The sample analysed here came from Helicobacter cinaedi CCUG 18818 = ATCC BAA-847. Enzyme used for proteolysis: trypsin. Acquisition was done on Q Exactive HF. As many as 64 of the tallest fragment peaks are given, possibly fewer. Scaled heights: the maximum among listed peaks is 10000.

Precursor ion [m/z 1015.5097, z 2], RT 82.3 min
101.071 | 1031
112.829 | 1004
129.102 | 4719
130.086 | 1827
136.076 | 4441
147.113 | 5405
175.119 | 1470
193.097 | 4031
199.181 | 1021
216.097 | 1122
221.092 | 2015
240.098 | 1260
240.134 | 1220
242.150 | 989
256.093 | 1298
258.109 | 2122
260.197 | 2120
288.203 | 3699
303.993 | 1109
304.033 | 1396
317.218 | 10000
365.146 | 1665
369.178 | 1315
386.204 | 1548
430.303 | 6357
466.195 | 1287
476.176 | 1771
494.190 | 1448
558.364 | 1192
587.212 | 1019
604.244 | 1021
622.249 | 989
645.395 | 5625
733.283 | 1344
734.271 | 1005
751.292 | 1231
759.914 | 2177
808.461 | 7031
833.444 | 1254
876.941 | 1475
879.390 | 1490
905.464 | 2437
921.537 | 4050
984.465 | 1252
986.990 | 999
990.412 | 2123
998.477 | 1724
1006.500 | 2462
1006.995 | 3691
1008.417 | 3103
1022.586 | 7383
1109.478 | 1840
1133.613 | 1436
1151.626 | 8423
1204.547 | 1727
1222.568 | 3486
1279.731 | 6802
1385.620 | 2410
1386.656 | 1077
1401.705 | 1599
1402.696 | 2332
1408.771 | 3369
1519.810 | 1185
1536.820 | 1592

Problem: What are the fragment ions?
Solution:
ion	m/z
y1	147.113
y2	260.197
y3	317.218
y4	430.303
y5	558.364
y6	645.395
y7	808.461
y8	921.537
y9	1022.586
y10	1151.626
y11	1279.731
y12	1408.771
y13	1536.820
y14++	833.444
y15++	876.941
y16++	905.464
y17++	986.990
b2	221.092
b4	365.146
b5	494.190
b6	622.249
b7	751.292
b8	879.390
b9	1008.417
b10	1109.478
b11	1222.568
b12	1385.620
y1-H2O	129.102
y1-NH3	130.086
y10-H2O	1133.613
y13-NH3	1519.810
y13-H2O++	759.914
b5-H2O	476.176
b6-H2O	604.244
b7-H2O	733.283
b7-NH3	734.271
b9-H2O	990.412
b11-H2O	1204.547
a2	193.097
a5	466.195
precursor-H2O++	1006.500
precursor-NH3++	1006.995
internal-SQ	216.097
internal-EQ-H2O	240.098
internal-QL	242.150
internal-EQ	258.109
internal-QEK	386.204
immonium Q	101.071
immonium Y	136.076

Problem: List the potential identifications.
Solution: GYGSEQEKETLYSQLGIK
Confidence: 0.99

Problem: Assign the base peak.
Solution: m/z 317.218 is labelled y3, which refers to the last 3 residues (GIK), charge 1+.

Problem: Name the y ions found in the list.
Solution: y1, y2, y3, y4, y5, y6, y7, y8, y9, y10, y11, y12, y13, y14, y15, y16 and y17.

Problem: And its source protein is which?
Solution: Outer membrane protein assembly factor BamA (yaeT, A0AAI8MKR9), residues 96 to 113.

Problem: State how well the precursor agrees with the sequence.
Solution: The m/z should be 1015.5075 in theory, so the error is +2.2 ppm.